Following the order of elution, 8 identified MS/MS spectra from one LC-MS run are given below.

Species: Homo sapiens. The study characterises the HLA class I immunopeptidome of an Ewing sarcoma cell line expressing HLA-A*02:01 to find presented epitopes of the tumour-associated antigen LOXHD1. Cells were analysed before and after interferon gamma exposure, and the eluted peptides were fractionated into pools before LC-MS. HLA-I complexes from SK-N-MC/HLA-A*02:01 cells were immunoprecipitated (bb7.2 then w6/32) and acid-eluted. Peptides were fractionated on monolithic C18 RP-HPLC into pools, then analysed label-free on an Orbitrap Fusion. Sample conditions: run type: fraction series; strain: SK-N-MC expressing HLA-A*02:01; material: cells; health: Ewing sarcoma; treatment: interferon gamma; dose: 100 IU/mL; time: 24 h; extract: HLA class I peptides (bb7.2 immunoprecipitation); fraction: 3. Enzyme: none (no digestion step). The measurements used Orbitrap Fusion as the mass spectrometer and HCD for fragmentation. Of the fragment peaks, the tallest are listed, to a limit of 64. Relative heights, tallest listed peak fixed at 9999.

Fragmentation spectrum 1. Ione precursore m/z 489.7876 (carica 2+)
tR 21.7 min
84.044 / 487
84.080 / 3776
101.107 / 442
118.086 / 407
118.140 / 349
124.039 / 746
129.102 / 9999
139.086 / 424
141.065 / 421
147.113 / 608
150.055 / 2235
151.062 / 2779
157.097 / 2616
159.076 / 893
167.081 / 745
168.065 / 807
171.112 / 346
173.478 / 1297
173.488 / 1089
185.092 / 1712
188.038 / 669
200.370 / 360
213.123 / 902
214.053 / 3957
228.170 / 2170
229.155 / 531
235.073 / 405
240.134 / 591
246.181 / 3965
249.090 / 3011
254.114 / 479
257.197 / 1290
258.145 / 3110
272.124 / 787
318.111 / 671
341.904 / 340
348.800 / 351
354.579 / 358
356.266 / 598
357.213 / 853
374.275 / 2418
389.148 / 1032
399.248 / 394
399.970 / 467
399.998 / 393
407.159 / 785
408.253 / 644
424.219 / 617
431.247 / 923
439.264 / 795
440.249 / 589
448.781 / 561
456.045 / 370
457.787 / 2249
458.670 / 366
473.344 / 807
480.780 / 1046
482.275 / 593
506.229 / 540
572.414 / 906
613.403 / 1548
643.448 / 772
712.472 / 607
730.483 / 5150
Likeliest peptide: TM[+15.9949]SAVVKKV
Reliability: secure
Mods: oxidation on M2; Theoretical neutral mass: 977.5580 Da; Precursor mass error: +2.8 ppm; Backbone bonds with an ion: 8 of 8; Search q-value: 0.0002; Species: Homo sapiens
Marked peaks: imm K-NH3 84.08, imm K 101.11, y_1 118.09, b_2-CH4SO 185.09, y_2-H2O 228.17, y_2-NH3 229.16, int(SAV-H2O) 240.13, y_2 246.18, b_2 249.09, int(SAV) 258.15, b_3-CH4SO 272.12, b_3-H2O 318.11, y_3-H2O 356.27, int(SAVV) 357.21, y_3 374.28, b_4-H2O 389.15, b_4 407.16, b_8 2+ 431.25, y_8 2+ 439.26, precursor-CH4SO 2+ 457.79, y_4 473.34, precursor-H2O 2+ 480.78, b_5 506.23, y_5 572.41, y_6 643.45, y_7-H2O 712.47, y_7 730.48

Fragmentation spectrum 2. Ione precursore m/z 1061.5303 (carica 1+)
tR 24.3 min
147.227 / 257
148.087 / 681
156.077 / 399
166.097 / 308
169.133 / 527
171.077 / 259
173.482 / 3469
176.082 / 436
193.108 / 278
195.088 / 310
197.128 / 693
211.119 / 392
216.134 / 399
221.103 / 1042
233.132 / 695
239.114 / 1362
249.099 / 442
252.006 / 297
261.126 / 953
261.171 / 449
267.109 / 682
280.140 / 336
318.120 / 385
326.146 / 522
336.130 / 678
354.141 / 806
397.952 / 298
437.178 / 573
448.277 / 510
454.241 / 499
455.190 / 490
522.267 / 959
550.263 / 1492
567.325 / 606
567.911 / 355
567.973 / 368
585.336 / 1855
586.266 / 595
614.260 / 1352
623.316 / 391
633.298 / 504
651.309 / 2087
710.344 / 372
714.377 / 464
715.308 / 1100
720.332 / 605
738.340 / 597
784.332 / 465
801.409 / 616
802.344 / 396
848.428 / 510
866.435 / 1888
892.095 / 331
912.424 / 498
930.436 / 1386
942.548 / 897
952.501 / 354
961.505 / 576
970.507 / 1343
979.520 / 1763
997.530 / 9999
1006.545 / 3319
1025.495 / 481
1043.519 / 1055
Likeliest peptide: M[+15.9949]LSEHTSKL
Reliability: secure
Mods: oxidation on M1; Theoretical neutral mass: 1060.5223 Da; Precursor mass error: +0.7 ppm; Backbone bonds with an ion: 7 of 8; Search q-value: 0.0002; Species: Homo sapiens
Marked peaks: b_2-CH4SO 197.13, a_2 233.13, b_2 261.13, int(HTS) 326.15, int(SEH-H2O) 336.13, int(SEH) 354.14, y_4 448.28, int(HTSK) 454.24, int(SEHT) 455.19, b_5-CH4SO 550.26, y_5-H2O 567.33, y_5 585.34, a_5 586.27, b_5 614.26, b_6-CH4SO 651.31, y_6 714.38, b_6 715.31, b_7-CH4SO 738.34, b_7-H2O 784.33, y_7 801.41, b_7 802.34, b_8-CH4SO 866.44, b_8-H2O 912.42, b_8 930.44, precursor-CH4SO 997.53, precursor-H2O 1043.52

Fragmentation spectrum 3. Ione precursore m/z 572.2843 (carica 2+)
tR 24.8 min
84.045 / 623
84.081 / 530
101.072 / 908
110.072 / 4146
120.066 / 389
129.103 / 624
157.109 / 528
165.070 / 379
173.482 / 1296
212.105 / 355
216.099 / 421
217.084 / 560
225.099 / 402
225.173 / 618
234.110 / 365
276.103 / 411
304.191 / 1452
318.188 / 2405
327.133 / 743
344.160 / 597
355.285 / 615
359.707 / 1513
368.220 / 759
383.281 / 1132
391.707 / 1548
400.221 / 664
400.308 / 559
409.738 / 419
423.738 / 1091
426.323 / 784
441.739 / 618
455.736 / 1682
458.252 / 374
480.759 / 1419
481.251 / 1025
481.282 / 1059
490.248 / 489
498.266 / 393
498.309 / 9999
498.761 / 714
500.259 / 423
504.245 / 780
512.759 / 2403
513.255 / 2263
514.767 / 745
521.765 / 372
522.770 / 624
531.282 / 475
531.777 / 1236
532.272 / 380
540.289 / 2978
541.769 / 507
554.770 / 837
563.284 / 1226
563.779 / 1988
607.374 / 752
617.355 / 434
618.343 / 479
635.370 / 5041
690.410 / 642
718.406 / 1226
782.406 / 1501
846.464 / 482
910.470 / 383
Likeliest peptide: RLLDHM[+15.9949]QNT
Reliability: secure
Mods: oxidation on M6; Theoretical neutral mass: 1142.5502 Da; Precursor mass error: +3.3 ppm; Backbone bonds with an ion: 6 of 8; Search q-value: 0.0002; Species: Homo sapiens
Marked peaks: imm Q-NH3 84.05, imm Q 101.07, imm H 110.07, y_1 120.07, y_2-H2O 216.10, y_2-NH3 217.08, y_2 234.11, int(M[+15.9949]Q) 276.10, b_5 2+ 318.19, y_3-H2O 344.16, a_3 355.29, b_3 383.28, b_6 2+ 391.71, b_7 2+ 455.74, b_4-NH3 481.28, b_4 498.31, b_8-NH3 2+ 504.25, b_8 2+ 512.76, precursor-CH4SO 2+ 540.29, precursor-H2O 2+ 563.28, precursor-NH3 2+ 563.78, a_5 607.37, b_5-H2O 617.36, b_5-NH3 618.34, b_5 635.37, b_6-CH4SO 718.41, b_6 782.41, b_7-CH4SO 846.46, b_7 910.47

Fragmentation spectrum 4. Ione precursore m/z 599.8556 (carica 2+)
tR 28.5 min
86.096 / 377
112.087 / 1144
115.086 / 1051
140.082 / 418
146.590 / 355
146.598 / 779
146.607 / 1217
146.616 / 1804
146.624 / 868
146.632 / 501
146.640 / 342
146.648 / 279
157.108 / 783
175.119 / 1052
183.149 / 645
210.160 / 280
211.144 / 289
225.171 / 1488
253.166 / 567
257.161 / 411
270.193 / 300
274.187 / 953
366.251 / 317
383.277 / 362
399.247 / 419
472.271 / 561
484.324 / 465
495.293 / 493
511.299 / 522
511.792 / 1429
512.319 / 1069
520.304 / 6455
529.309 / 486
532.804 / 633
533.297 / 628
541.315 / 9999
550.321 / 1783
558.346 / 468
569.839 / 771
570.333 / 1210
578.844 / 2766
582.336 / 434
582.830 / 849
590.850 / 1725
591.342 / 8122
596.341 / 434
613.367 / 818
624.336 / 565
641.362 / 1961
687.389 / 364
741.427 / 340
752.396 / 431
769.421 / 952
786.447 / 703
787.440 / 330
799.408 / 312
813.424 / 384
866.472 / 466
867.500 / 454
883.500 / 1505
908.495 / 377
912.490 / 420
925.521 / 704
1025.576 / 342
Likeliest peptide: RLLEEQRRV
Reliability: secure
Mods: none; Theoretical neutral mass: 1197.6942 Da; Precursor mass error: +2.0 ppm; Backbone bonds with an ion: 7 of 8; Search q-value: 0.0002; Species: Homo sapiens
Marked peaks: imm L/I 86.10, imm R-NH3 112.09, b_2-NH3 253.17, y_2-NH3 257.16, b_2 270.19, y_2 274.19, b_3-NH3 366.25, b_3 383.28, a_4 484.32, b_4-NH3 495.29, b_4 512.32, b_8-NH3 2+ 532.80, b_8 2+ 541.32, y_4 558.35, precursor-H2O 2+ 590.85, precursor-NH3 2+ 591.34, a_5 613.37, b_5-NH3 624.34, b_5 641.36, y_5 687.39, a_6 741.43, b_6-NH3 752.40, b_6 769.42, y_6-NH3 799.41, b_7-NH3 908.50, y_7-NH3 912.49, b_7 925.52, y_8-NH3 1025.58

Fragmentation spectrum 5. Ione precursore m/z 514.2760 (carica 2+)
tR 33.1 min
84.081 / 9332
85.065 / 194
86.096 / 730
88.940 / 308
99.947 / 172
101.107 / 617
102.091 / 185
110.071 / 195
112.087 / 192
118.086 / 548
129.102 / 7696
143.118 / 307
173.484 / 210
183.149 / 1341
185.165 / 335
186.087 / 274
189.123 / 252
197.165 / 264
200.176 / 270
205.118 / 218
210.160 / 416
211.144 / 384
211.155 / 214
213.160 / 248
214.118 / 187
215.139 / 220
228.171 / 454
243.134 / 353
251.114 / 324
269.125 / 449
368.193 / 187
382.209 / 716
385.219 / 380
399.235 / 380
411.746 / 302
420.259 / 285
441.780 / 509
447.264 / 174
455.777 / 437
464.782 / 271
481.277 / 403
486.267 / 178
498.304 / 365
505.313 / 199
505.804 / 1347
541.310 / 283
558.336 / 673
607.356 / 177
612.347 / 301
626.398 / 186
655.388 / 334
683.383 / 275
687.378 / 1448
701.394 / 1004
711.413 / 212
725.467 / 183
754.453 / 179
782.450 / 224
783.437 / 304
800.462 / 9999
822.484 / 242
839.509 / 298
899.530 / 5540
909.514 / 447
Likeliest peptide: KLDHISESV
Reliability: probable
Mods: none; Theoretical neutral mass: 1026.5346 Da; Precursor mass error: +2.8 ppm; Backbone bonds with an ion: 3 of 8; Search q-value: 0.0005; Species: Homo sapiens
Marked peaks: imm K-NH3 84.08, imm L/I 86.10, a_1 101.11, imm H 110.07, y_1 118.09, y_2 205.12, b_5 607.36
Looks chimeric with: KVLERVNAV, charge 2, m/z 514.32; its peaks: y_2 189.12, b_2 228.17, y_5 558.34, b_5 626.40, y_6 687.38, b_6 725.47, y_7 800.46, b_7 839.51, y_8 899.53

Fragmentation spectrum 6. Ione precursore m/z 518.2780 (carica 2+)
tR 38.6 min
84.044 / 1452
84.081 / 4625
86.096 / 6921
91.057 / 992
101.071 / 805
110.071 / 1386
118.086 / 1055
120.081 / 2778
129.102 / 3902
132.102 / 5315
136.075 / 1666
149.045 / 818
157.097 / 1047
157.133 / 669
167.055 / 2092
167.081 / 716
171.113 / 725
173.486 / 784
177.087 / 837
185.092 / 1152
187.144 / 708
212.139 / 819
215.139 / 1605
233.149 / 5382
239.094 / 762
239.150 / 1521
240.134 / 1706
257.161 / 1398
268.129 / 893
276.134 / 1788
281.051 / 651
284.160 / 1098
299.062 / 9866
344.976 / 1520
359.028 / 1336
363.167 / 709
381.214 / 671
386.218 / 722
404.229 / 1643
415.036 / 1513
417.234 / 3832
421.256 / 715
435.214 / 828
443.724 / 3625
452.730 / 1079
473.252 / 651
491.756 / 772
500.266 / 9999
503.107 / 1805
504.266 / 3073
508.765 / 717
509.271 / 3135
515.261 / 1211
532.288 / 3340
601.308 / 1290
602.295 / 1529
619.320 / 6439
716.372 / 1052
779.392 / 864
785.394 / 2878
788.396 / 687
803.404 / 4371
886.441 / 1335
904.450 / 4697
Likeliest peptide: KQFQSPSTL
Reliability: secure
Mods: none; Theoretical neutral mass: 1034.5397 Da; Precursor mass error: +1.7 ppm; Backbone bonds with an ion: 7 of 8; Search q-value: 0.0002; Species: Homo sapiens
Marked peaks: imm Q-NH3 84.04, imm K-NH3 84.08, imm L/I 86.10, imm Q 101.07, imm F 120.08, y_1 132.10, int(SP-CO) 157.10, int(SP-H2O) 167.08, int(SP) 185.09, y_2-H2O 215.14, y_2 233.15, b_2-H2O 239.15, b_2-NH3 240.13, b_2 257.16, int(QF) 276.13, int(FQS) 363.17, b_3-H2O 386.22, b_3 404.23, y_4 417.23, b_8-H2O 2+ 443.72, b_8 2+ 452.73, y_5 504.27, precursor-H2O 2+ 509.27, b_4-NH3 515.26, b_4 532.29, b_5-H2O 601.31, b_5-NH3 602.30, b_5 619.32, b_6 716.37, y_7 779.39, b_7-H2O 785.39, b_7 803.40, b_8-H2O 886.44, b_8 904.45

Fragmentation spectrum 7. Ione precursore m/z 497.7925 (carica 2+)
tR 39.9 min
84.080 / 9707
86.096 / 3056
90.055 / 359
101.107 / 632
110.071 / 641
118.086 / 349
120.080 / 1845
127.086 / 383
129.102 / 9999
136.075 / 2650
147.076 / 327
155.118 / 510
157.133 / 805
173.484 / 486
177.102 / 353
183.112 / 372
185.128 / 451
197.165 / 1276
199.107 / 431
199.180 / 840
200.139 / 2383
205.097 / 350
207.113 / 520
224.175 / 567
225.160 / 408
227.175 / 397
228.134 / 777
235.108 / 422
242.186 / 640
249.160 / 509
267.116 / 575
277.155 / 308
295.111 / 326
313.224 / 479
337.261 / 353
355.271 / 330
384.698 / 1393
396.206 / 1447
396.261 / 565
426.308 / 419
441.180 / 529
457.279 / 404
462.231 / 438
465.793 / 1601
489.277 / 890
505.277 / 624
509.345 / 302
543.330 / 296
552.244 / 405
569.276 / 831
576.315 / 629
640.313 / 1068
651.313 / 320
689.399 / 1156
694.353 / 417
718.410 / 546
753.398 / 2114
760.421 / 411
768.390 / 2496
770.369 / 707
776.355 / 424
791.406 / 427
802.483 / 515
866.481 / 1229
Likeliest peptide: KLLAKM[+15.9949]FGA
Reliability: secure
Mods: oxidation on M6; Theoretical neutral mass: 993.5681 Da; Precursor mass error: +2.3 ppm; Backbone bonds with an ion: 7 of 8; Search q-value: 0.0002; Species: Homo sapiens
Marked peaks: imm K-NH3 84.08, imm L/I 86.10, y_1 90.06, a_1 101.11, imm F 120.08, y_2 147.08, b_2-H2O 224.18, b_2-NH3 225.16, b_2 242.19, int(LAK) 313.22, b_3-H2O 337.26, b_3 355.27, b_4 426.31, y_4 441.18, precursor-CH4SO 2+ 465.79, precursor-NH3 2+ 489.28, y_5-CH4SO 505.28, y_5-NH3 552.24, y_5 569.28, y_6-CH4SO 576.32, y_6 640.31, y_7-CH4SO 689.40, y_7 753.40, y_8-CH4SO 802.48, y_8 866.48

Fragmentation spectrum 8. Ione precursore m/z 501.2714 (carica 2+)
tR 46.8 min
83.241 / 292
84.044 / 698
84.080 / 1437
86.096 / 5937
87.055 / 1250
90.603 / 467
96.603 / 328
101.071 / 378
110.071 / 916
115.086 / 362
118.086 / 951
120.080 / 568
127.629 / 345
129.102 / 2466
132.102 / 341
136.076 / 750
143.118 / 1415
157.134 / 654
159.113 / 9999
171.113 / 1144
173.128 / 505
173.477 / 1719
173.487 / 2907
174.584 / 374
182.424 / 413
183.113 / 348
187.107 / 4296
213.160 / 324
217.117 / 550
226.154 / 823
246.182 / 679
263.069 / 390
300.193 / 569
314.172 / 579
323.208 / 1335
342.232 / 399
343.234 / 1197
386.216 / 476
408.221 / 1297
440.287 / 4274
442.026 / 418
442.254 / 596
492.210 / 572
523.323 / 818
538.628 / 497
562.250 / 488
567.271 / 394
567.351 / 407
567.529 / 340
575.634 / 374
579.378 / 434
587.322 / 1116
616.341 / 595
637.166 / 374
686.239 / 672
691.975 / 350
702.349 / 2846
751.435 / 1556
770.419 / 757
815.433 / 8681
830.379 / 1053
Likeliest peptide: SVIDM[+15.9949]PPKV
Reliability: secure
Mods: oxidation on M5; Theoretical neutral mass: 1000.5263 Da; Precursor mass error: +1.9 ppm; Backbone bonds with an ion: 7 of 8; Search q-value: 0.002; Species: Homo sapiens
Marked peaks: imm K-NH3 84.08, imm L/I 86.10, y_1 118.09, a_2 159.11, b_2 187.11, int(VI) 213.16, int(PK) 226.15, y_2 246.18, int(DM[+15.9949]) 263.07, b_3 300.19, int(PPK) 323.21, y_3 343.23, y_7 2+ 408.22, y_4 440.29, y_5-CH4SO 523.32, b_5 562.25, y_5 587.32, y_6 702.35, y_7-CH4SO 751.44, y_7 815.43